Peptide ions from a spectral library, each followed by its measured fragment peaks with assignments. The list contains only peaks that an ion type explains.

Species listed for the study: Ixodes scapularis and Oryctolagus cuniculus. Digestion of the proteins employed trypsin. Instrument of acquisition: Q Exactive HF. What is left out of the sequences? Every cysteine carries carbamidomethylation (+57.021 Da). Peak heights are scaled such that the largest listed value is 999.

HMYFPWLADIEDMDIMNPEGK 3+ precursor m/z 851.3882
m/z 199.1096 (I=38) "int(PE-CO)" / m/z 201.1247 (I=193) "int(DI-CO)" / m/z 204.1356 (I=328) "y2+" / m/z 212.1044 (I=29) "int(NP)" / m/z 227.1041 (I=87) "int(PE)" / m/z 229.1204 (I=89) "int(DI)" / m/z 243.1354 (I=69) "int(IE)" / m/z 247.0767 (I=29) "int(DM)"
m/z 269.1084 (I=133) "b2+" / m/z 300.1569 (I=158) "int(LAD)" / m/z 315.1698 (I=91) "y3-H2O+" / m/z 323.1368 (I=25) "int(NPE-H2O)" / m/z 333.1783 (I=35) "y3+" / m/z 341.1469 (I=28) "int(NPE)" / m/z 358.1625 (I=104) "int(DIE)" / m/z 362.1040 (I=25) "int(DMD)"
m/z 397.2231 (I=34) "int(PWL)" / m/z 412.2213 (I=111) "y4-H2O+" / m/z 414.1618 (I=150) "b3-H2O+" / m/z 430.2326 (I=999) "y4+" / m/z 431.6919 (I=96) "b6++" / m/z 432.1689 (I=127) "b3+" / m/z 473.1923 (I=77) "int(DIED)" / m/z 488.2377 (I=126) "b7++"
m/z 526.2670 (I=25) "y5-H2O+" / m/z 527.2536 (I=90) "y5-NH3+" / m/z 544.2789 (I=436) "y5+" / m/z 551.2443 (I=121) "a4+" / m/z 579.2417 (I=429) "b4+" / m/z 675.3182 (I=392) "y6+" / m/z 745.3148 (I=39) "y13-NH3++" / m/z 788.4022 (I=150) "y7+"
m/z 862.3757 (I=595) "b6+" / m/z 903.4301 (I=263) "y8+" / m/z 975.4641 (I=228) "b7+" / m/z 1034.4738 (I=103) "y9+" / m/z 1046.4951 (I=156) "b8+" / m/z 1149.5050 (I=183) "y10+" / m/z 1161.5299 (I=371) "b9+" / m/z 1274.6184 (I=91) "b10+"
m/z 1278.5408 (I=168) "y11+"
Estimated confidence: very strong